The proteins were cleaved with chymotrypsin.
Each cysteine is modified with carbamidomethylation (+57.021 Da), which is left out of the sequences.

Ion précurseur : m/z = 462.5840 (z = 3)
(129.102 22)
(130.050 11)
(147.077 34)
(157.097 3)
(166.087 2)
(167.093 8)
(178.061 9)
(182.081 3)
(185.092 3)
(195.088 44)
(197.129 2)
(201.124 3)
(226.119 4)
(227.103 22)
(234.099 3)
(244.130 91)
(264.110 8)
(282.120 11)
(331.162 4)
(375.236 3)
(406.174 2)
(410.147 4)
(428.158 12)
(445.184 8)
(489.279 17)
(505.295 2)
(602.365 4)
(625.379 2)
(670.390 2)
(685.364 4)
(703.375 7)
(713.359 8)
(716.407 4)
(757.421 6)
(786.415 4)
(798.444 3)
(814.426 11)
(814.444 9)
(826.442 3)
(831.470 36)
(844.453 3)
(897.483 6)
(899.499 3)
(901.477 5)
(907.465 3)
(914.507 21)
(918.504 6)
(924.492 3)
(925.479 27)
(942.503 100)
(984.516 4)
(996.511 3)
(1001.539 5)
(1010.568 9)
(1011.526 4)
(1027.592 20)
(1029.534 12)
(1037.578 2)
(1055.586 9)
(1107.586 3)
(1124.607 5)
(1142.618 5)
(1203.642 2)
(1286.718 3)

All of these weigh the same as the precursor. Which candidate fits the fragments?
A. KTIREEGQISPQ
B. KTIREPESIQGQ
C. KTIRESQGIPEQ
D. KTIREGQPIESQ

Best fit: A
b and y ions with a match: 8 for A, 1 for B, 1 for C and 1 for D.

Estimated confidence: 0.99
Peak annotations: {"147.08": "y1", "244.13": "y2", "331.16": "y3", "757.42": "b6", "814.44": "b7", "942.50": "b8", "1055.59": "b9", "1142.62": "b10", "130.05": "y1-NH3", "226.12": "y2-H2O", "227.10": "y2-NH3", "924.49": "b8-H2O", "925.48": "b8-NH3", "1037.58": "b9-H2O", "1124.61": "b10-H2O", "914.51": "a8", "1027.59": "a9", "157.10": "int SP-CO", "185.09": "int SP", "201.12": "int IS"}